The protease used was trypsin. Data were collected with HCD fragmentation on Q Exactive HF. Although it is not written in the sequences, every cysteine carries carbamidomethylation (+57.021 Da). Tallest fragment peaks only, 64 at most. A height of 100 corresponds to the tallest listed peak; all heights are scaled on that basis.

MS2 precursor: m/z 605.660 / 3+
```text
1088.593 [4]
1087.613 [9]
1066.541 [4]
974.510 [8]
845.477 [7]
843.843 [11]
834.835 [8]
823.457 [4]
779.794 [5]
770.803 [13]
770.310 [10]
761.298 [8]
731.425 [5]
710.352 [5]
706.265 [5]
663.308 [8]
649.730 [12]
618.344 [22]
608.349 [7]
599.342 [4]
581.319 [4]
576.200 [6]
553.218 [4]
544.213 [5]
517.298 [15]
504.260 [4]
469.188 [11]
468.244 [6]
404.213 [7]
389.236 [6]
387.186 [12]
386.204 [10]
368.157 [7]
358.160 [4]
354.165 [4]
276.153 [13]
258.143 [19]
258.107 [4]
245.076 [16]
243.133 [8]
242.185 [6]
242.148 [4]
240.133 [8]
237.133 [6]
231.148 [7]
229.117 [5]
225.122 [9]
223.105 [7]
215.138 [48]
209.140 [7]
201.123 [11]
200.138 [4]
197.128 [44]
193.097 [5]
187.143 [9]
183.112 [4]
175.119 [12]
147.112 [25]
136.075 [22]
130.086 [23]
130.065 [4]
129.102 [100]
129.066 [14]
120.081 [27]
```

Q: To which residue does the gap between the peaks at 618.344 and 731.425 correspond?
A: The spacing of 113.081 matches leucine or isoleucine (L/I), whose residue mass is 113.084.

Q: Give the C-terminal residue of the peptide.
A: Lysine [K].

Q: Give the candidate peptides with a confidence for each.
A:
1) EIEDLKLENLTLQEK | 99%

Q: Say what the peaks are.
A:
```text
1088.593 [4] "unassigned"
1087.613 [9] "y9"
1066.541 [4] "b9-H2O"
974.510 [8] "y8"
845.477 [7] "y7"
843.843 [11] "unassigned"
834.835 [8] "unassigned"
823.457 [4] "b7-H2O"
779.794 [5] "unassigned"
770.803 [13] "unassigned"
770.310 [10] "unassigned"
761.298 [8] "unassigned"
731.425 [5] "y6"
710.352 [5] "unassigned"
706.265 [5] "unassigned"
663.308 [8] "unassigned"
649.730 [12] "unassigned"
618.344 [22] "y5"
608.349 [7] "y10++"
599.342 [4] "y10-H2O++"
581.319 [4] "unassigned"
576.200 [6] "unassigned"
553.218 [4] "unassigned"
544.213 [5] "unassigned"
517.298 [15] "y4"
504.260 [4] "unassigned"
469.188 [11] "b4-H2O"
468.244 [6] "unassigned"
404.213 [7] "y3"
389.236 [6] "unassigned"
387.186 [12] "y3-NH3"
386.204 [10] "y3-H2O"
368.157 [7] "unassigned"
358.160 [4] "int. IED"
354.165 [4] "b3-H2O"
276.153 [13] "y2"
258.143 [19] "y2-H2O"
258.107 [4] "unassigned"
245.076 [16] "unassigned"
243.133 [8] "b2"
242.185 [6] "unassigned"
242.148 [4] "unassigned"
240.133 [8] "unassigned"
237.133 [6] "unassigned"
231.148 [7] "unassigned"
229.117 [5] "unassigned"
225.122 [9] "b2-H2O"
223.105 [7] "unassigned"
215.138 [48] "a2"
209.140 [7] "unassigned"
201.123 [11] "unassigned"
200.138 [4] "unassigned"
197.128 [44] "unassigned"
193.097 [5] "unassigned"
187.143 [9] "unassigned"
183.112 [4] "unassigned"
175.119 [12] "unassigned"
147.112 [25] "y1"
136.075 [22] "unassigned"
130.086 [23] "y1-NH3"
130.065 [4] "unassigned"
129.102 [100] "y1-H2O"
129.066 [14] "unassigned"
120.081 [27] "unassigned"
```

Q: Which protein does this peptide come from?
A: Hyaluronan mediated motility receptor (Hmmr, Q00547), residues 553 to 567.

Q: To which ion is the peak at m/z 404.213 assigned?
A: The m/z 404.213 peak is y3, meaning the last 3 residues (QEK), charge 1+.

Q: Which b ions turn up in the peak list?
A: b2.

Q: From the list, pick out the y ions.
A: y1, y2, y3, y4, y5, y6, y7, y8, y9 and y10.